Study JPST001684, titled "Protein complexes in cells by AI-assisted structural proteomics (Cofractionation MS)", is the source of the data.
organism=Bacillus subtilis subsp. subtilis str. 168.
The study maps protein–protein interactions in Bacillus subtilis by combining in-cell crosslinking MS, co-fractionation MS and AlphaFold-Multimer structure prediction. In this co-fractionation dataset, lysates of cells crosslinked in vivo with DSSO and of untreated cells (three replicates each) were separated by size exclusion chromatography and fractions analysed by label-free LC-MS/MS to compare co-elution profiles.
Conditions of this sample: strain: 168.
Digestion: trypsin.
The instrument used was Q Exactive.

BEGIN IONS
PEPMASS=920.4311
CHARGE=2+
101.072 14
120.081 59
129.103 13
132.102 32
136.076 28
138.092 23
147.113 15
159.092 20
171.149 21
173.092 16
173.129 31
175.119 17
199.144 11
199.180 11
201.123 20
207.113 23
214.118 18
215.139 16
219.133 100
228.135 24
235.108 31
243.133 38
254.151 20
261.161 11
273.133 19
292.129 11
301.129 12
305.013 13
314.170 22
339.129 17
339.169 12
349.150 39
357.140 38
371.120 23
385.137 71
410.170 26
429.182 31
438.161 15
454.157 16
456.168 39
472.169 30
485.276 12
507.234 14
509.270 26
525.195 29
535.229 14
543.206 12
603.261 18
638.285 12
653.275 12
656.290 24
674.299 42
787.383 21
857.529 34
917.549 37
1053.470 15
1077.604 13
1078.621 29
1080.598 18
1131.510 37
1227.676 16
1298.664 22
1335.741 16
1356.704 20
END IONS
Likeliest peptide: SFNWYQQVIATN[Ammonia-loss]GESL (very low); or SFNWYQQVIATN[Ammonia-loss]GESI (very low)
These differ only by I and L, which have the same mass.
Measured neutral mass: 1838.848 Da
Ions assigned under the best match: y2+ (219.133); int. TN[Ammonia-loss]GE (385.137); immonium F (120.081); y7+ (674.299); b3+ (349.150); y1+ (132.102); b2+ (235.108); immonium Y (136.076); y7-H2O+ (656.290); a2+ (207.113); int. N[Ammonia-loss]GES (371.120); y8+ (787.383); immonium W (159.092); y2-H2O+ (201.123); y6+ (603.261); b8+ (1053.470); immonium Q (101.072); b4+ (535.229); a4+ (507.234)